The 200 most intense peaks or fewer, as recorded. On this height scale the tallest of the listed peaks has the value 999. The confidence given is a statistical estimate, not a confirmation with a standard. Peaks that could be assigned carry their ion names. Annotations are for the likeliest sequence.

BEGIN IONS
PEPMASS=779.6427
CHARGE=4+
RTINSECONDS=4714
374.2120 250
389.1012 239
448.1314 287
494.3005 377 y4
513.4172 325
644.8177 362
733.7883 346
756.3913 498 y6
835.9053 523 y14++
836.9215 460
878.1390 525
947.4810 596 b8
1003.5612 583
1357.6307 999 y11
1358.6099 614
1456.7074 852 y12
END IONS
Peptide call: INDTDKLFIDNGVTIVDNDEKFDSLFK
Assignment confidence: 60%
Could also be: other (40%)
Neutral mass: 3114.542 Da

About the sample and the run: Species sampled: Candida albicans. Conditions of this sample: strain: T0; genotype: wild type; material: cells; medium: YPD; time: exponential phase (OD 1.0-1.5). Digested with trypsin. Tandem mass spectra were obtained on Q Exactive.